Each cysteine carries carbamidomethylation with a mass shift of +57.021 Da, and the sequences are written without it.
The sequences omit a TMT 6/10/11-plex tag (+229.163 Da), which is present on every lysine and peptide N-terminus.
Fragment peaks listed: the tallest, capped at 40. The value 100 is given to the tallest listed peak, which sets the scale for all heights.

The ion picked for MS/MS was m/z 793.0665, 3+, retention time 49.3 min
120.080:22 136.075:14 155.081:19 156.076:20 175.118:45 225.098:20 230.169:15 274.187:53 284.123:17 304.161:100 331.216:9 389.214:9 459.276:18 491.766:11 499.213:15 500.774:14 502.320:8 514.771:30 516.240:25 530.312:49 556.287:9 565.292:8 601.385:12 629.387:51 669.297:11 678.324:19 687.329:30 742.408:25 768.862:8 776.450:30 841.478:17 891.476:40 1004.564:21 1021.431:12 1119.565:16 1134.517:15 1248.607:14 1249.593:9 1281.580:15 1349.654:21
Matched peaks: {"y1+": 175.12, "y2+": 304.16, "y4+": 516.24, "y6+": 742.41, "y7+": 841.48, "y9+": 1119.57, "y10+": 1248.61, "y11+": 1349.65, "b1+": 331.22, "b2+": 459.28, "b3+": 530.31, "b5+": 776.45, "b6+": 891.48, "b7++": 514.77, "b8++": 565.29, "b10++": 687.33, "b11++": 768.86, "y4-NH3+": 499.21, "b8-H2O++": 556.29, "b10-H2O++": 678.32, "a3+": 502.32, "immonium F": 120.08, "immonium Y": 136.08, "whole tag": 230.17}
Peptide candidates:
1. TQAVFN(+0.98)HTEDYVLLPDER (prob. 0.99)
Modified residues: deamidation on N6 | Calculated monoisotopic mass: 2376.1800 Da | Matched intensity: 65% | Cleavages seen: 14 of 17 | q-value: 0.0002 | Protein: Cleavage stimulation factor subunit 1 (CSTF1, Q05048) | Order taken from the database: V4-F5, P15-D16

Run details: Organism(s): Homo sapiens. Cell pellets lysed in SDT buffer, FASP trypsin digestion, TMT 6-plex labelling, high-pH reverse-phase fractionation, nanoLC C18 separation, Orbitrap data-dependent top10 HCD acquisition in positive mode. The sample: strain: SaOS-2; material: osteosarcoma cells; tmt mix: MST4 overexpression and empty vector control, three replicates each. Proteins were subjected to digestion with trypsin. Peptides were fragmented with HCD and the spectra were recorded on Orbitrap Fusion.